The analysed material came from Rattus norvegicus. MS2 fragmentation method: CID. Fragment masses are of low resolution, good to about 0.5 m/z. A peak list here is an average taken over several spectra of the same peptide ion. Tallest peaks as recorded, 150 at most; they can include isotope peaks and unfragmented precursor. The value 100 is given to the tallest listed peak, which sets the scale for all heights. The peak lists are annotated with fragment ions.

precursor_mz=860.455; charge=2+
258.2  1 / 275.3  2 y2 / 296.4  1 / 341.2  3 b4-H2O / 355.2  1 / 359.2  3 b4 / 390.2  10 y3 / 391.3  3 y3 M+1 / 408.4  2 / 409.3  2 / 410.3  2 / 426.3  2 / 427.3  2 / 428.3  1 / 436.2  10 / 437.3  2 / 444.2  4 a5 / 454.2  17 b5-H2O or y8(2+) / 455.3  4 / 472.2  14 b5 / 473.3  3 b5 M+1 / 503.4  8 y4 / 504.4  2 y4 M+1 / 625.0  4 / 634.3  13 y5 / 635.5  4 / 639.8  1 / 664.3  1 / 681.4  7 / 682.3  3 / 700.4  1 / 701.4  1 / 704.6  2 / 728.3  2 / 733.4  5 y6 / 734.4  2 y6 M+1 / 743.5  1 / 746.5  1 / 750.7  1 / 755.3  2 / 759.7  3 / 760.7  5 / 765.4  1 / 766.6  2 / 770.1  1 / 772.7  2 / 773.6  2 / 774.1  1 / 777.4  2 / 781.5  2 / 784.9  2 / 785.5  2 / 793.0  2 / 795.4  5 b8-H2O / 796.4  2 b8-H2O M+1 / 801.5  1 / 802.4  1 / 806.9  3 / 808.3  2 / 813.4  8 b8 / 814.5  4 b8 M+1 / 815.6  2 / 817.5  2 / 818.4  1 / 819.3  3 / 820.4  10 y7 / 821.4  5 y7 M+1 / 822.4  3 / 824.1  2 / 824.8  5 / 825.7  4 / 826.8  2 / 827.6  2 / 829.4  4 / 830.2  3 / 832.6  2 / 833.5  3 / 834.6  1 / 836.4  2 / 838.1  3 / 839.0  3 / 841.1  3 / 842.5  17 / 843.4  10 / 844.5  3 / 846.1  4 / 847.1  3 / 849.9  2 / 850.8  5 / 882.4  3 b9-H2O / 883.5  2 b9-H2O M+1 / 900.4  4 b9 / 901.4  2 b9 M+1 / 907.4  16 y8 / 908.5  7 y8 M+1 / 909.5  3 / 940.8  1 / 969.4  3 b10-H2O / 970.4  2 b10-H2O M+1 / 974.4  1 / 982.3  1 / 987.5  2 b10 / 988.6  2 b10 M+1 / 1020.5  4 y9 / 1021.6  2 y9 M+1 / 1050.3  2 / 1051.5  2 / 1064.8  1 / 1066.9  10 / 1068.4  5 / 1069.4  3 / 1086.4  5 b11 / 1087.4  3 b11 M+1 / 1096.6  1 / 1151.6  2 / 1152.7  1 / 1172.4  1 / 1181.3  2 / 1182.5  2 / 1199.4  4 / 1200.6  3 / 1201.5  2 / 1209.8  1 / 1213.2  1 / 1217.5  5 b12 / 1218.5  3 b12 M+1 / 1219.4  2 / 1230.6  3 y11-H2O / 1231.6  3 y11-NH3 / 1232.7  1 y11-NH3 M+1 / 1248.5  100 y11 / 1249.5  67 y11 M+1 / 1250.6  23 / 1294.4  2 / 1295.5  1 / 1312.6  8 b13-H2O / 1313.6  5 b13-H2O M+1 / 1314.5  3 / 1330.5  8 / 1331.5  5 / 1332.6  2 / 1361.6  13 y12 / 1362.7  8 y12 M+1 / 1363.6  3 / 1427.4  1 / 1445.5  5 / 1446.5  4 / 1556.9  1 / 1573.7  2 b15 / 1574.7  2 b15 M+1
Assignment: GTTVLPMLSSVMLDQK (prob. 0.99)
Modifications: none; Calculated monoisotopic mass: 1718.8947 Da; Stretches of unproven order: G1-V4, P6-M7